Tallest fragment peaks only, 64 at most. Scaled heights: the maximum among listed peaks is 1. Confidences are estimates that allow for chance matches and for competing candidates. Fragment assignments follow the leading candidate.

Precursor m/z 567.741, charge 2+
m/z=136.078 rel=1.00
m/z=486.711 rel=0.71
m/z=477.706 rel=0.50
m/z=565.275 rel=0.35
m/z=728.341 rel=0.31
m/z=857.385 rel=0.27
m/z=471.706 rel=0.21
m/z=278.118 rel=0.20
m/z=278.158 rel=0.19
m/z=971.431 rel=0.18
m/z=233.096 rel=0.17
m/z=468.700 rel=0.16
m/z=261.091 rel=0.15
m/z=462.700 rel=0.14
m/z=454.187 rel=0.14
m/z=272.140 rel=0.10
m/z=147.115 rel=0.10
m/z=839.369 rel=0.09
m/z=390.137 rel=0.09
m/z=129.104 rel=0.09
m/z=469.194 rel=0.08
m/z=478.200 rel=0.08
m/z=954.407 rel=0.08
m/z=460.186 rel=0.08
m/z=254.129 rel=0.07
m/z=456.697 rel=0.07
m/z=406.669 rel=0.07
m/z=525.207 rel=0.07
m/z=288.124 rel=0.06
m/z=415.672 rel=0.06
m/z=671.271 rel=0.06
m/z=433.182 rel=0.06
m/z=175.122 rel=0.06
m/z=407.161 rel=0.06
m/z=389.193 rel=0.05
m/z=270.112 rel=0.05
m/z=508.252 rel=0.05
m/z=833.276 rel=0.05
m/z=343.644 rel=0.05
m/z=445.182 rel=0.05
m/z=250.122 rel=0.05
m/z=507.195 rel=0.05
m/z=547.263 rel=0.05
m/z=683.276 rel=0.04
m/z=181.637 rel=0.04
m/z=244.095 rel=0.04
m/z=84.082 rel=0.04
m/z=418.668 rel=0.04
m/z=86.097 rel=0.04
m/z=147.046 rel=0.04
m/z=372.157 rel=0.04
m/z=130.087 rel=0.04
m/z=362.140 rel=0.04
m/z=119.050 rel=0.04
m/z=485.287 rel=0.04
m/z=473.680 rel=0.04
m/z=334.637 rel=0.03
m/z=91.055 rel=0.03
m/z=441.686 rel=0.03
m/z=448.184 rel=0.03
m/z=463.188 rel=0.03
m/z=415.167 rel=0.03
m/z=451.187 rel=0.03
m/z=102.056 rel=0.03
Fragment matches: y1 +K 147.115; y2 +M 278.158; y4 +TE 508.252; y5 +G 565.275; y6 +Y 728.341; y7 +E 857.385; y8 +N 971.431; b2 +YN 278.118; b3 +E 407.161; y1-18 129.104; y1-17 130.087; y3-18 389.193; y5-18 547.263; y7-18 839.369; y8-17 954.407; y8-17^2 477.706; b2-17 261.091; b3-17 390.137; a2 250.122; NE internal 244.095; GTE-18 internal 270.112; GTE internal 288.124; EYGT internal 451.187; imm K-17 84.082; imm E 102.056; imm Y 136.078
Proposed sequence: YNEYGTEMK
Estimated probability: 99%
Modified residues: none; Formula: C49H71N11O18S; Intensity explained: 57%; Backbone bonds with an ion: 7 of 8; Order taken from the database: T6-E7

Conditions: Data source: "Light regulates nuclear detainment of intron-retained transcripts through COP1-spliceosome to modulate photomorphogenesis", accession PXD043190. In terms of species, the sample is from Arabidopsis thaliana. The study asks how light and the E3 ligase COP1 control intron retention and nuclear detainment of intron-retained transcripts through the spliceosome during Arabidopsis seedling photomorphogenesis. For this proteomics part, tagged dominant cop1-6 suppressor proteins (DCS1–DCS6) were immunoprecipitated from overexpression lines, and co-purified proteins were identified to define the DCS interactomes and their links to the spliceosome. Experimental condition: genotype: DCS2 overexpression (YFP tag); treatment: immunoprecipitation bait DCS2 (YFP tag). Proteins were proteolysed with trypsin. Acquisition: HCD on Orbitrap Fusion.